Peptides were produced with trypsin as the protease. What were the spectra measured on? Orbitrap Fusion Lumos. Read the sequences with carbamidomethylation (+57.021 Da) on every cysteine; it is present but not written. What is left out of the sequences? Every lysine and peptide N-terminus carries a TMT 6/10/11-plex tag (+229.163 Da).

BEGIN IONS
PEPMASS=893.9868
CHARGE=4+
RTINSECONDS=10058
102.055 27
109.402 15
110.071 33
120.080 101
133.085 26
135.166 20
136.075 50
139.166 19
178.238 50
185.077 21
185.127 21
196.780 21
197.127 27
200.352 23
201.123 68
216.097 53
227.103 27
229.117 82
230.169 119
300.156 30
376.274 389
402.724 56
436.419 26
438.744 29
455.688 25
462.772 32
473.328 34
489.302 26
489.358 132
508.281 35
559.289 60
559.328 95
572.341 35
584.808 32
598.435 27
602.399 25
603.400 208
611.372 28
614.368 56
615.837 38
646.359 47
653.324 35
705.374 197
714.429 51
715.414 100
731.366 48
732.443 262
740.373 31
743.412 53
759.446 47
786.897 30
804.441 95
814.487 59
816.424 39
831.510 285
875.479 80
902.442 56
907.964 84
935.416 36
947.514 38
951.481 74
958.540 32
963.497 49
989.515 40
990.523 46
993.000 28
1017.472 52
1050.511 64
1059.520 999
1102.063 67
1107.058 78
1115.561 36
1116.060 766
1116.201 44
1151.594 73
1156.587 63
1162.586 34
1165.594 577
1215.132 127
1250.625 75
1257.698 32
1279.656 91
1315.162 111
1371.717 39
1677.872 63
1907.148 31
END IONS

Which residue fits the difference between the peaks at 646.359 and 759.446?
Observed 113.087, residue mass 113.084, matched to leucine or isoleucine (L/I).

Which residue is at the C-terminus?
Lysine (K)

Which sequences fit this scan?
TLN(+0.98)SISTSTDAASVVHSTDLVVEAIVENLK 95%

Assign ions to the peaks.
102.055 imm. E
110.071 imm. H
185.127 internal-AI
201.123 internal-SI
229.117 internal-LN(+0.98)
230.169 tag ion
300.156 internal-VEA
376.274 y1
489.358 y2
559.328 b3
603.400 y3
646.359 b4
714.429 y4-H2O
715.414 y4-NH3
732.443 y4
759.446 b5
814.487 y5-NH3
831.510 y5
907.964 b16(2+)
947.514 b7
951.481 b17(2+)
993.000 b18-H2O(2+)
1050.511 b19-H2O(2+)
1059.520 b19(2+)
1107.058 b20-H2O(2+)
1116.060 b20(2+)
1156.587 b21-H2O(2+)
1165.594 b21(2+)
1215.132 b22(2+)
1250.625 b10
1279.656 b23(2+)
1315.162 b24(2+)
1371.717 b25(2+)
1677.872 b15

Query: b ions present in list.
b3, b4, b5, b7, b10, b15, b16, b17, b19, b20, b21, b22, b23, b24 and b25.